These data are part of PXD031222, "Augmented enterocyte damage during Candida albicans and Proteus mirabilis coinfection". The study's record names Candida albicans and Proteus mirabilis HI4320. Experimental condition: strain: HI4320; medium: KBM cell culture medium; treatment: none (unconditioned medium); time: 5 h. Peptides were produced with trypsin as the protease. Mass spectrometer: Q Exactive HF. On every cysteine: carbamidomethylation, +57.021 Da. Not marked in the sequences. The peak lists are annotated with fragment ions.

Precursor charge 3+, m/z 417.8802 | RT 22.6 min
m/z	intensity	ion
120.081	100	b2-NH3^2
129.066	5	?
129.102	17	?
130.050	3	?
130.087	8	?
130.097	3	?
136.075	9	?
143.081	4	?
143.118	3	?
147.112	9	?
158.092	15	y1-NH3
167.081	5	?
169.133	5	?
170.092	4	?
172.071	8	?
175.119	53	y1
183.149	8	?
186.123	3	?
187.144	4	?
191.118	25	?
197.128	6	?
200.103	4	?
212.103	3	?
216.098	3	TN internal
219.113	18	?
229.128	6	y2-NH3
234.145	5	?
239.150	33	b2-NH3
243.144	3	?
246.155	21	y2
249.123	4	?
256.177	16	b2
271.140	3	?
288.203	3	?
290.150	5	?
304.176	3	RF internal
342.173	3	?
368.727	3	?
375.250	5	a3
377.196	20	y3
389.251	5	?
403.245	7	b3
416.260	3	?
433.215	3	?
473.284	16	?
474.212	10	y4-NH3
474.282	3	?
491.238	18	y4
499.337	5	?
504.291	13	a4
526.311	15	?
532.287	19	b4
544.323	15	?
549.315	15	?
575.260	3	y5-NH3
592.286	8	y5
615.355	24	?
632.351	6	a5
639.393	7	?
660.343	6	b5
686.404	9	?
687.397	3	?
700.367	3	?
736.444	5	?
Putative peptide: VRFEQTNMAR
Conf.: 0.99
Other possibilities: -
Modified residues: none | Chemical formula: C52H86N18O16S | Monoisotopic mass: 1250.6190 Da | Explained intensity: 54% | Bond coverage: 8 of 9 | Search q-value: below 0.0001 | Protein match: Protein UshA [includes: UDP-sugar hydrolase and 5'-nucleotidase] (ushA, B4F1P5) | Observed mass: 1250.619 Da | Order taken from the database: V1-R2
Probably mixed in: VPLHTLR [z=2] - b2 197.128, y2 288.203, y3 389.251, y4 526.311, y5 639.393, y6 736.444